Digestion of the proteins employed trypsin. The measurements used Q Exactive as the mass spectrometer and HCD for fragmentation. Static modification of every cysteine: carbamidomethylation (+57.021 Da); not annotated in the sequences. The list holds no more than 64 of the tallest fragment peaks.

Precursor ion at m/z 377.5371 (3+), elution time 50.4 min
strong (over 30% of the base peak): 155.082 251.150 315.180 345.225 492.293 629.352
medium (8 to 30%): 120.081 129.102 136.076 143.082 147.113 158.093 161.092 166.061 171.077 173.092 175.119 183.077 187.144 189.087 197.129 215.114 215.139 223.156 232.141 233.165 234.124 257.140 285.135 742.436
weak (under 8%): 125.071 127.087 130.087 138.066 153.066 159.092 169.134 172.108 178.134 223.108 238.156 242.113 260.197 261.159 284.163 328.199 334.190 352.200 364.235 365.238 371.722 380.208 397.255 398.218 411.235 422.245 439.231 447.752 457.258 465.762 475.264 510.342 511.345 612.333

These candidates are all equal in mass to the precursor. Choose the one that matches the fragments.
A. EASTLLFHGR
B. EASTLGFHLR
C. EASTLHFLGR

Choice C, EASTLHFLGR. Ion types: b and y; matched: 8 for A, 7 for B and 10 for C.

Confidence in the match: very strong, 99%
Labelled peaks: 175.119 y1, 232.141 y2, 345.225 y3, 492.293 y4, 629.352 y5, 315.180 y5^2, 742.436 y6, 371.722 y6^2, 422.245 y7^2, 465.762 y8^2, 158.093 y1-17, 215.114 y2-17, 328.199 y3-17, 475.264 y4-17, 183.077 b2-18, 173.092 a2, 161.092 int ST-28, 171.077 int ST-18, 187.144 int TL-28, 189.087 int ST, 197.129 int TL-18, 215.139 int TL, 223.156 int LH-28, 233.165 int FL-28, 251.150 int LH, 257.140 int HF-28, 261.159 int FL, 285.135 int HF, 334.190 int TLH-18, 352.200 int TLH, 398.218 int LHF, 439.231 int STLH, 120.081 immonium F